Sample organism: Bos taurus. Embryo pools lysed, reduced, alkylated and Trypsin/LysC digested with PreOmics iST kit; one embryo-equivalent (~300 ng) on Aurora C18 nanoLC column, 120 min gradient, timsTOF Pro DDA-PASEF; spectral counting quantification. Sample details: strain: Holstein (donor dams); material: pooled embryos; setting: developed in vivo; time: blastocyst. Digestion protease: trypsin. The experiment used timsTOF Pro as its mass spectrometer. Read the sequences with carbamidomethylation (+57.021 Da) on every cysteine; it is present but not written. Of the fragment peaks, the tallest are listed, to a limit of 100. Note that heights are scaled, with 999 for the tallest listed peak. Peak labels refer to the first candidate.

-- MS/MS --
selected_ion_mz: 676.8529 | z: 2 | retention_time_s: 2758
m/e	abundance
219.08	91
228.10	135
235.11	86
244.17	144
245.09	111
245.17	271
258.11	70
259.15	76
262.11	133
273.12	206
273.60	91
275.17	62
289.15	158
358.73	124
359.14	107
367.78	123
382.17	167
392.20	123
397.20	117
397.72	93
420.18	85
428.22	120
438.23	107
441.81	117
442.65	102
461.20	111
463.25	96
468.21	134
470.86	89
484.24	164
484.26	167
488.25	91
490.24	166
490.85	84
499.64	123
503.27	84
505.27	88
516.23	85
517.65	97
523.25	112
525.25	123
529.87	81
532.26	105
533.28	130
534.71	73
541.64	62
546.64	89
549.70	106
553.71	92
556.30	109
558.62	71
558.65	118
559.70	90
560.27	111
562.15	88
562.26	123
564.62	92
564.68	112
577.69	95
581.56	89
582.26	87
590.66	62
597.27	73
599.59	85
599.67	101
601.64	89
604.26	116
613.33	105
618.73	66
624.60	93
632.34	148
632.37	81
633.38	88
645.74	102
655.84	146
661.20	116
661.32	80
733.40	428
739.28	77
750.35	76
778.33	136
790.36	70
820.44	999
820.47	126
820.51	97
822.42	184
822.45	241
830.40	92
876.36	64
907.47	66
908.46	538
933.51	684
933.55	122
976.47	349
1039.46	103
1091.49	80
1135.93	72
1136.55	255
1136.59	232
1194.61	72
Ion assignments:
ion	m/z
y2	244.17
y6	632.37
y7	733.40
y8	820.44
y9	933.51
y11	1194.61
b3	273.12
b4	420.18
b5	533.28
b5-NH3	516.23
b8-H2O	790.36
a5	505.27
Best candidate: TGNFISTSTSLPK
Estimated probability: 0.99
Molecular formula: C59H97N15O21
Theoretical neutral mass: 1351.6983 Da
Error: -5.2 ppm
Explained intensity: 23%
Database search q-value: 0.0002
Organism: Bos taurus
Residues the ladder does not order: T1-G2, S8-L11, P12-K13